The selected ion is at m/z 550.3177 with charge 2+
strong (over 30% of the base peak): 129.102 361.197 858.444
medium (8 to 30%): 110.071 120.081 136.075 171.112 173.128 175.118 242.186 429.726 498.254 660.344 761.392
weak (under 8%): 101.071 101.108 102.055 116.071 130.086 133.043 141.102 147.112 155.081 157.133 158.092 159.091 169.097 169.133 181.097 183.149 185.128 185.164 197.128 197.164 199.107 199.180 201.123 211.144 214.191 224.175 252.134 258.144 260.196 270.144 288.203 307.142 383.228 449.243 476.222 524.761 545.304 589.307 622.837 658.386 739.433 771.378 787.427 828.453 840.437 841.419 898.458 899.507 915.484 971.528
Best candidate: KLPTALDWR [0.99]
Elemental formula: C51H82N14O13
Calculated mass: 1098.6186 Da
Mass error: +2.1 ppm
Matched intensity: 54%
Bond coverage: 8 of 8
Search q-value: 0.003
Stretches of unproven order: none
Fragment annotation: 858.444 y7, 361.197 y2, 429.726 y7^2, 761.392 y6, 660.344 y5, 175.118 y1, 498.254 int PTALD, 242.186 b2, 171.112 int PT-CO, 971.528 y8, 199.107 int PT, 224.175 b2-H2O, 589.307 y4, 157.133 int AL-CO, 211.144 int LP, 476.222 y3, 101.108 a1, 840.437 y7-H2O, 270.144 int PTA, 159.091 Imm-W, 841.419 y7-NH3, 158.092 y1-NH3, 185.128 int AL, 181.097 int PT-H2O, 739.433 b7, 252.134 int PTA-H2O, 183.149 int LP-CO, 383.228 int LPTA, 214.191 a2

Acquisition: The sample analysed here came from Actinia fragacea. Peptides were produced with trypsin as the protease. The experiment used Q Exactive HF as its mass spectrometer.